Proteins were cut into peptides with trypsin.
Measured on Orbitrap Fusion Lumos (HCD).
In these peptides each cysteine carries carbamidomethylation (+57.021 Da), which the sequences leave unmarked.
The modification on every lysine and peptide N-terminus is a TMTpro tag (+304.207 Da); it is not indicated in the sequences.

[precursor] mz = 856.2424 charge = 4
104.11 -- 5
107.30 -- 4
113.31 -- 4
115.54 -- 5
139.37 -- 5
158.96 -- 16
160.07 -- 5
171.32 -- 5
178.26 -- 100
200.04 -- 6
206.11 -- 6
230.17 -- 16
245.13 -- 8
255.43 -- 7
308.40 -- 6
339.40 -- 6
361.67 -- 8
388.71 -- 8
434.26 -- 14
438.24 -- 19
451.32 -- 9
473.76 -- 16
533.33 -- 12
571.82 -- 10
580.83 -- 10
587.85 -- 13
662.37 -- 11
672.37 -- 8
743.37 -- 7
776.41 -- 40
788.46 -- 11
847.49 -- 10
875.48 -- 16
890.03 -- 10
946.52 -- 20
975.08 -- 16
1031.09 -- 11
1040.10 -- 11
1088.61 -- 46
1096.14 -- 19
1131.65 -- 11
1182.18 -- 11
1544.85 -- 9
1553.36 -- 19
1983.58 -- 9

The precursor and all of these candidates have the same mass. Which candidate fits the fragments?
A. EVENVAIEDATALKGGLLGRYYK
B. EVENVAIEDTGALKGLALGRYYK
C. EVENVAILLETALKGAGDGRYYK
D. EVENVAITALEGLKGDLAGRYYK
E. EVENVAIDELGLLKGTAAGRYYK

Answer: D

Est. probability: 99%
Marked peaks: y1 = 451.32; y7^2 = 587.85; y10^2 = 890.03; y12^2 = 975.08; y14^2 = 1096.14; y15^2 = 1131.65; y16^2 = 1182.18; y16^3 = 788.46; b1 = 434.26; b2 = 533.33; b3 = 662.37; b4 = 776.41; b5 = 875.48; b6 = 946.52; y13-17^2 = 1031.09; a5 = 847.49